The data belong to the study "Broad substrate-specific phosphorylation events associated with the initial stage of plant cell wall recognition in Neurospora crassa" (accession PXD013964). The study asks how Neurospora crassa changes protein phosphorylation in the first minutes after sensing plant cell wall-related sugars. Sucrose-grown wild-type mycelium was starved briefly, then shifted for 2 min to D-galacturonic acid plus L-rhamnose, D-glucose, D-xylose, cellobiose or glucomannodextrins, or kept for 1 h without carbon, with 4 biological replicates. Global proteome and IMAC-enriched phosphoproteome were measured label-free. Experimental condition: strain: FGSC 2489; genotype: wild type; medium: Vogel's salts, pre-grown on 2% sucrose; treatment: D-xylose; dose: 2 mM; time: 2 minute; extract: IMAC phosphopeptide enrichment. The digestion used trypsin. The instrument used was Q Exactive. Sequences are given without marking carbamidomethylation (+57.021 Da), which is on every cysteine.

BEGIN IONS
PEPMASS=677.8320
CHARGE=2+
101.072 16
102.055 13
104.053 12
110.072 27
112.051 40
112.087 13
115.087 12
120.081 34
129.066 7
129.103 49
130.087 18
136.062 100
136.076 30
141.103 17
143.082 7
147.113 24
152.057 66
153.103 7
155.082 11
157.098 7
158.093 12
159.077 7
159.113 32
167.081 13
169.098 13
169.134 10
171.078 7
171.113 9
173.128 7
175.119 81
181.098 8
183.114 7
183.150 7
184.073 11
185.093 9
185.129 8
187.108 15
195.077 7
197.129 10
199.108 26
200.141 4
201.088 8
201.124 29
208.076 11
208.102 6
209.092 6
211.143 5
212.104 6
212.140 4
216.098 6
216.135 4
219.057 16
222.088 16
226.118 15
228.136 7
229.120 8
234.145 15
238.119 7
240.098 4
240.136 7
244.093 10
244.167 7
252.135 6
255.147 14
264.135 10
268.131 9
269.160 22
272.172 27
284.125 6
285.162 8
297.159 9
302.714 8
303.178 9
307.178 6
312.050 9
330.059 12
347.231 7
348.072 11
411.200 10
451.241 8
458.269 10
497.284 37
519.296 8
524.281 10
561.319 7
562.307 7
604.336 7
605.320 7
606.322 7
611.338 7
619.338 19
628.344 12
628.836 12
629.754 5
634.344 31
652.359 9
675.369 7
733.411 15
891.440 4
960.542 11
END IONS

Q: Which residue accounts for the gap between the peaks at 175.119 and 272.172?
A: The separation is 97.053, consistent with proline (P) at residue mass 97.053.

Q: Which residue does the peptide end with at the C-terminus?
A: R, arginine.

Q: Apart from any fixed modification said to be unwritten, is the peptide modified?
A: Yes, this peptide carries phosphorylation on S2.

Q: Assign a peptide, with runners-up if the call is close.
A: NS(+79.97)LNLVHPQPR [0.99]

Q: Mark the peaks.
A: 101.07 -> Imm-Q, 110.07 -> Imm-H, 112.09 -> Imm-R-17, 158.09 -> y1-17, 175.12 -> y1, 184.07 -> b2-98, 255.15 -> y2-17, 272.17 -> y2, 297.16 -> b3-98, 411.20 -> b4-98, 497.28 -> y4, 524.28 -> b5-98, 634.34 -> y5, 733.41 -> y6, 960.54 -> y8